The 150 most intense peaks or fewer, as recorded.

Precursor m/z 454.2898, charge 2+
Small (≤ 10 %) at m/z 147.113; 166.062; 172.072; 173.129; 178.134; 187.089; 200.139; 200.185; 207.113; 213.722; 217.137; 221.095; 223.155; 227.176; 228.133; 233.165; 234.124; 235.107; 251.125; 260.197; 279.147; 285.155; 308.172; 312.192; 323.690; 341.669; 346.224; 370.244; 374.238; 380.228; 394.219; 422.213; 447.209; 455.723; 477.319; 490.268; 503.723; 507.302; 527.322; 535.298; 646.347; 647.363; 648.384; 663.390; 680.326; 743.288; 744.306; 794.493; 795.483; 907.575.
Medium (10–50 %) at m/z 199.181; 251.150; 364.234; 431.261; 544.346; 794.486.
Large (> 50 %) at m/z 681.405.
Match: ILHLGNLK
Est. probability: 99%
Also possible: -
Modifications: none
Chemical formula: C42H74N12O10
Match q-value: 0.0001
Protein: Unconventional myosin-Id (MYO1D, O94832)
Position in protein: 274-281
Species: Homo sapiens
Measured neutral mass: 906.565 Da
Cleavage: one end was not made by the enzyme
Residues whose order the peaks leave open: none
Ion assignments: 147.113 -> y1, 172.072 -> int GN, 199.181 -> a2, 200.139 -> int NL-CO, 200.185 -> a2 M+1, 223.155 -> int LH-CO, 227.176 -> b2, 228.133 -> int NL, 251.150 -> int LH, 260.197 -> y2, 285.155 -> int LGN, 308.172 -> int HLG, 346.224 -> b3-H2O, 364.234 -> b3, 374.238 -> y3, 422.213 -> int HLGN, 431.261 -> y4, 477.319 -> b4, 527.322 -> y5-NH3, 544.346 -> y5, 648.384 -> b6, 681.405 -> y6, 794.486 -> y7, 795.483 -> y7 M+1, 907.575 -> precursor

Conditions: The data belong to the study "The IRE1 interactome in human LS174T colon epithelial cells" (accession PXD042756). Source species: Homo sapiens. Experimental condition: strain: LS174T; material: colon epithelial cell line. The enzyme used for digestion was trypsin. Acquired on Q Exactive. Peaks come from MaxQuant's processed lists, in which most multiply charged fragments are given as 1+.